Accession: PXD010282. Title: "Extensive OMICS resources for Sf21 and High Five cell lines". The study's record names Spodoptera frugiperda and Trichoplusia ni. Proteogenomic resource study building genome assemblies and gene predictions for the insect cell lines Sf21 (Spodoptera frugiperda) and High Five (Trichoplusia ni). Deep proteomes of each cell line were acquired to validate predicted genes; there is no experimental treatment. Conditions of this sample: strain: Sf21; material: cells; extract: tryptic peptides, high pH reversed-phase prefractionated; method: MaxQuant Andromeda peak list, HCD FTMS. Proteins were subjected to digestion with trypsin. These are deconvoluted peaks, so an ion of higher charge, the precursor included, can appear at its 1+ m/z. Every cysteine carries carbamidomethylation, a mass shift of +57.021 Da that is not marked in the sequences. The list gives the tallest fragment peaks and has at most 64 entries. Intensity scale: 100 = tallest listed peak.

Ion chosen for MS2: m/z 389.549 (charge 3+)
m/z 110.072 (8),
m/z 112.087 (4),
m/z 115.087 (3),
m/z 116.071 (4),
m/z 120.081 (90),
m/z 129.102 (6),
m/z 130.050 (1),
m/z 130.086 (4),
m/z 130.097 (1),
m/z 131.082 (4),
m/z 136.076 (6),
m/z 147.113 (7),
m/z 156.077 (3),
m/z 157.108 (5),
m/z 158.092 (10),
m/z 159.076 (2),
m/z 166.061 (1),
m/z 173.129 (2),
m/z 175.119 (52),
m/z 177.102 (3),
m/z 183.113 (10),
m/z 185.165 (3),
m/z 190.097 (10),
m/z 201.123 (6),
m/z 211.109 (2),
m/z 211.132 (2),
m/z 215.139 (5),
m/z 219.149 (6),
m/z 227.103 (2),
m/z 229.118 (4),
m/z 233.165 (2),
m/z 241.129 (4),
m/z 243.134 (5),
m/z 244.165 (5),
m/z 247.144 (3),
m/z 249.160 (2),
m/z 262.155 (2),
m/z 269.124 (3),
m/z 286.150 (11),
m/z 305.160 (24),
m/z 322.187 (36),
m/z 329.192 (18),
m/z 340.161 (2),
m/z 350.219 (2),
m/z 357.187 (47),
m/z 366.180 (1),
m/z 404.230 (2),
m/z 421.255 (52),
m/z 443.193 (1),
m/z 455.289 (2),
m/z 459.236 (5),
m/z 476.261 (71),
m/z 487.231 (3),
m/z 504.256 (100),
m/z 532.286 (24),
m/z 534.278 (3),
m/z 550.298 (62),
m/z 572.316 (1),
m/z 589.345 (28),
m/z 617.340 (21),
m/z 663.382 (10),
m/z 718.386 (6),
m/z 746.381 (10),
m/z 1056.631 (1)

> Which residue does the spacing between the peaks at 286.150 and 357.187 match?
A gap of 71.037 fits alanine (A), residue mass 71.037.

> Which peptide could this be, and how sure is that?
REAFLEVFR
Confidence: confident
Lower-ranked matches: none close

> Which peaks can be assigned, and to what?
imm(R-NH3) at 112.087; imm(F) at 120.081; y1-H2O at 157.108; y1-NH3 at 158.092; y1 at 175.119; int. EV-CO at 201.123; int. EV-H2O at 211.109; y3^2+ at 211.132; int. LE-CO at 215.139; int. VF-CO at 219.149; int. EV at 229.118; int. LE at 243.134; int. VF at 247.144; b2-NH3 at 269.124; b2 at 286.150; y2-NH3 at 305.160; y2 at 322.187; a3 at 329.192; b3-NH3 at 340.161; b3 at 357.187; y3-NH3 at 404.230; y3 at 421.255; a4 at 476.261; b4-NH3 at 487.231; b4 at 504.256; y4-H2O at 532.286; y4 at 550.298; a5 at 589.345; b5 at 617.340; y5 at 663.382; a6 at 718.386; b6 at 746.381

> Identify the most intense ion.
The peak at m/z 504.256 is assigned to b4, which represents the first 4 residues (REAF), charge 1+.

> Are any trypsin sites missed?
1, after R1.

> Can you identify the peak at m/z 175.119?
The peak at m/z 175.119 comes from y1, that is, the last residue (R), charge 1+.

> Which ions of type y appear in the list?
y1, y2, y3, y4 and y5.